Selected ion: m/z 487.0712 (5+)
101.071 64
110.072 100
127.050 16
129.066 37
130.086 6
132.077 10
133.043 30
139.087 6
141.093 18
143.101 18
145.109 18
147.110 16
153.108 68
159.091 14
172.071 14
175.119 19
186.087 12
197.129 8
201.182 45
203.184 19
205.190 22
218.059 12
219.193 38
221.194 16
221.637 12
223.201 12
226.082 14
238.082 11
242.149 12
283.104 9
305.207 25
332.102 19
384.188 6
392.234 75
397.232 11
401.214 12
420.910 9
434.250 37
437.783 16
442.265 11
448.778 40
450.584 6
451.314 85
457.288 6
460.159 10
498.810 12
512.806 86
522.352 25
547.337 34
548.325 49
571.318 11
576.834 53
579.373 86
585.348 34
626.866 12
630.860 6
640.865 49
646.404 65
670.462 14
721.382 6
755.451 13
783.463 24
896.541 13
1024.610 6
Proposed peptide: [+304.2054]-EIVHIQAGQC[+57.0215]GNQIGAK[+304.2054] - 0.50 or [+304.2054]-EIVHLQAGQC[+57.0215]GNQIGAK[+304.2054] - 0.50
I/L variants: identical fragment masses.
Peak identities, taking the likeliest candidate:
ion	m/z
imm Q	101.071
imm H	110.072
internal AG	129.066
imm C(cam)	133.043
internal GN	172.071
internal GQ	186.087
internal C[+57.0215]G	218.059
internal IQ	242.149
internal C[+57.0215]GN	332.102
b4(2+)	392.234
b1	434.250
b5(2+)	448.778
y1	451.314
internal QC[+57.0215]GN	460.159
b6(2+)	512.806
y2	522.352
b2	547.337
b7(2+)	548.325
b8(2+)	576.834
y3	579.373
b9(2+)	640.865
b3	646.404
b4	783.463
b5	896.541
b6	1024.610

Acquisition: The proteins were cleaved with trypsin. Instrument = Q Exactive.